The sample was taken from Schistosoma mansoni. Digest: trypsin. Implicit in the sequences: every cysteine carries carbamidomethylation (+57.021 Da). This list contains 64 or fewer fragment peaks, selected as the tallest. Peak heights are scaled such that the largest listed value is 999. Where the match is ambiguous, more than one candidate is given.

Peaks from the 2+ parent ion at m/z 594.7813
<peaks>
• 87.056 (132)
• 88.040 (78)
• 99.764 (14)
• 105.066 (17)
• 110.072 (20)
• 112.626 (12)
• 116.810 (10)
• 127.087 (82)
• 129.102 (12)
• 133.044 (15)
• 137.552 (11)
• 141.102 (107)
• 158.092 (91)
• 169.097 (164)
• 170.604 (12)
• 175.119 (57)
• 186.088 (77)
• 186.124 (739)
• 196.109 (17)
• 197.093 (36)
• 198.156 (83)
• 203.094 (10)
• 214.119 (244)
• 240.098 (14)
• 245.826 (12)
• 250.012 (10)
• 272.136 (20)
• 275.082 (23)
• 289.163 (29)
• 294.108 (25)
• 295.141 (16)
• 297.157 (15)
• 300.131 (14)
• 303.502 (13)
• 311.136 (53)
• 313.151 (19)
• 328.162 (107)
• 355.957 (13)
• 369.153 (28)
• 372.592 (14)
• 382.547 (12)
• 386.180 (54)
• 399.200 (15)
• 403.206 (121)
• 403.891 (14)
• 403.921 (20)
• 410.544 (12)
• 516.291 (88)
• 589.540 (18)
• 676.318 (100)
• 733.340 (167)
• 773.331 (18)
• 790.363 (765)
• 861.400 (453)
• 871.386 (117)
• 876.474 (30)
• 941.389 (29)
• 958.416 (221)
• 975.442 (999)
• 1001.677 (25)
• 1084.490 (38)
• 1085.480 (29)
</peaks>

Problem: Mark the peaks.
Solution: y9 975.442; y7 790.363; a2 186.124; y8 861.400; b2 214.119; y9-NH3 958.416; y6 733.340; a1 87.056; y3 403.206; b3 328.162; y5 676.318; y1-NH3 158.092; y4 516.291; internal NA 186.088; y1 175.119; y3-NH3 386.180; b3-NH3 311.136; b2-NH3 197.093; y2 289.163; internal GGC 275.082; y2-NH3 272.136; y7-NH3 773.331; b2-H2O 196.109; immonium C(cam) 133.044; b4 399.200; internal NAGG 300.131

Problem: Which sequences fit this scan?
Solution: NVNAGGCINNR
Confidence: 0.99
Next best: none